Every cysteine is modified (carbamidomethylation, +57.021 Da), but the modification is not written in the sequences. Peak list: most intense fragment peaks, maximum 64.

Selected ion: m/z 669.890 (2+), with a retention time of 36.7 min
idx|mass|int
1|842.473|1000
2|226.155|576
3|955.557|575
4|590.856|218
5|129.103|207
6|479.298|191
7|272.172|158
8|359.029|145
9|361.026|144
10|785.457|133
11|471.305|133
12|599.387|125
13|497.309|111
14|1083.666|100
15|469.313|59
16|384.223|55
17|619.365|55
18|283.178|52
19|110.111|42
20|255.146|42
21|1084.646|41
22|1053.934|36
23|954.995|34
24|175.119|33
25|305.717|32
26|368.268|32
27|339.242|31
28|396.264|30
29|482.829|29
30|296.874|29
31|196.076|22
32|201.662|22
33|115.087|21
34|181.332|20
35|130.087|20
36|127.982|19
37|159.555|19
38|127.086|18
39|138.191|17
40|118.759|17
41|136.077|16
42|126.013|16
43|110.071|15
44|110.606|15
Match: TGPKIGGETLLPR
Confidence in the match: high, 99%
Modifications: none | Calculated mass: 1337.7667 Da | Bonds covered: 8 of 12 | Protein: Protein MCM10 homolog (MCM10, Q7L590) | Position in protein: 851-863 | Order not fixed by the main ion series: P3-K4, G7-E8, T9-L11
Annotated peaks: 175.12 y(1), 226.16 internal PK, 255.15 y(2)-17, 272.17 y(2), 283.18 internal GPK, 384.22 b(4), 396.26 internal GPKI, 469.31 a(5), 479.30 b(5)-18, 497.31 b(5), 590.86 y(11)^2+, 599.39 y(5), 619.37 y(12)^2+, 785.46 y(7), 842.47 y(8), 955.56 y(9)

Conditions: In terms of species, the sample is from Homo sapiens. The sample was digested using trypsin. Fragmentation used: HCD.